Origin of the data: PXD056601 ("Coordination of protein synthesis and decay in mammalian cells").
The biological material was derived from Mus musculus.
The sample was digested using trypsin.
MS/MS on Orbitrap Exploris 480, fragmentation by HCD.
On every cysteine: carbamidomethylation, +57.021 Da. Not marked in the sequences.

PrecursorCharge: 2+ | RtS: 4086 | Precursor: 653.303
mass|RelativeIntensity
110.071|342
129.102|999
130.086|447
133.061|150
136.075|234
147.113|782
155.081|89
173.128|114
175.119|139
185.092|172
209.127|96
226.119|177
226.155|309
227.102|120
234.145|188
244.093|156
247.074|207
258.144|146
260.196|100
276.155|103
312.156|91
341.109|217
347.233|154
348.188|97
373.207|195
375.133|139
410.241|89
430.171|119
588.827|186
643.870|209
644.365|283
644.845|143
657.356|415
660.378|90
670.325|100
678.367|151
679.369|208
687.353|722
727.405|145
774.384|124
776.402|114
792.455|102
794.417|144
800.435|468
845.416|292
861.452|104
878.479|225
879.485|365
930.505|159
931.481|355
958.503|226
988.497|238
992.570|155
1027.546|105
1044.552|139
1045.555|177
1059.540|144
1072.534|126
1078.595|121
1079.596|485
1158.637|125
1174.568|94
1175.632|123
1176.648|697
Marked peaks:
y_1: 175.119
b_2: 247.074
b_4: 375.133
y_6-NH3: 670.325
y_6: 687.353
y_7: 800.435
y_8: 931.481
y_9: 988.497
y_10: 1059.540
y_11: 1174.568
First choice: MDAGMIGNQVNR
Assignment confidence: 0.99
Mods: none | Explained intensity: 18% | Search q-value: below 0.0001 | Stretches of unproven order: G7-N11
Apparently also in the isolation window: KPSISITTESLK (2+), giving y_1 147.113, b_2 226.155, y_2 260.196, y_6 678.367, y_8 878.479, b_10 1044.552, y_10 1078.595